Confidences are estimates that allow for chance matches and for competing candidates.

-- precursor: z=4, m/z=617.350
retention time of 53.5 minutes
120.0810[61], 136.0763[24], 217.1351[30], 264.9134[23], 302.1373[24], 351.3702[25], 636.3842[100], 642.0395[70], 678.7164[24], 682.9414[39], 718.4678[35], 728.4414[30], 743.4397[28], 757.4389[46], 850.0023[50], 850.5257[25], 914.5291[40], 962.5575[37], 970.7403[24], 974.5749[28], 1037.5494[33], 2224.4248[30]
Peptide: DSVLQPEDFAELIVAGLKLPRR (60%); or something else (40%)
Fragment ions: 682.9414 -> y12++ | 718.4678 -> y13++ +A | 962.5575 -> y17++ | 642.0395 -> y17+++ | 302.1373 -> b3 +DSV | 120.0810 -> imm F

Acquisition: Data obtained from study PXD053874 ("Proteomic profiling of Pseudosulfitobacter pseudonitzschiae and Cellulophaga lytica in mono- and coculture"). Species listed for the study: Cellulophaga lytica and Pseudosulfitobacter pseudonitzschiae. Conditions of this sample: material: cells from agar colonies; medium: RMAR agar (1.2% agar). The protein sample was treated with trypsin for digestion. Instrument used: Orbitrap Exploris 480. Fragmentation used: HCD.